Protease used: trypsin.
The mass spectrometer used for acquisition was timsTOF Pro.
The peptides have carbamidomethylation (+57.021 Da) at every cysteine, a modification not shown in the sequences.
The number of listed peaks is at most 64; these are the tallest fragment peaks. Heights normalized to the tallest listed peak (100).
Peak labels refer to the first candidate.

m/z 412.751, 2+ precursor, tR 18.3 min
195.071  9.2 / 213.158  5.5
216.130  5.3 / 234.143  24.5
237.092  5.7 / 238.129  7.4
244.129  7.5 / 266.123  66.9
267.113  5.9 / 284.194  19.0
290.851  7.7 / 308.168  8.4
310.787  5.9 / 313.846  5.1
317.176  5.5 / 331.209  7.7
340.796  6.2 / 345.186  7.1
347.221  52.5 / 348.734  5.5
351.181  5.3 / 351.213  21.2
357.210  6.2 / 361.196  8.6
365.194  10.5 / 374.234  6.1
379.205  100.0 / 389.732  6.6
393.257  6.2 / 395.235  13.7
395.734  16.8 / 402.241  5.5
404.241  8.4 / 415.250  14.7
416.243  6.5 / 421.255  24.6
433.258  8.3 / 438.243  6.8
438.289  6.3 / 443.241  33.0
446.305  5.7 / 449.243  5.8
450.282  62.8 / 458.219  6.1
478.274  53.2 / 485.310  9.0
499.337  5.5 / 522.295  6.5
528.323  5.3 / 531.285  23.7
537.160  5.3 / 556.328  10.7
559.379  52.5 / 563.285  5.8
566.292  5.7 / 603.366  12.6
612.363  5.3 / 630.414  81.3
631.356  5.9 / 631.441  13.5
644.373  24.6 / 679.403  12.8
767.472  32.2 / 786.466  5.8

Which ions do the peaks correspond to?
* 234.14 = y2
* 559.38 = y5
* 630.41 = y6
* 767.47 = y7
* 266.12 = b3
* 379.21 = b4
* 478.27 = b5
* 216.13 = y2-H2O
* 361.20 = b4-H2O
* 238.13 = a3
* 351.21 = a4
* 450.28 = a5
* 404.24 = prec-NH3^2
* 213.16 = int LV
* 284.19 = int ALV
* 421.26 = int HALV

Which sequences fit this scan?
GHALVISK
Estimated confidence: confident, 99%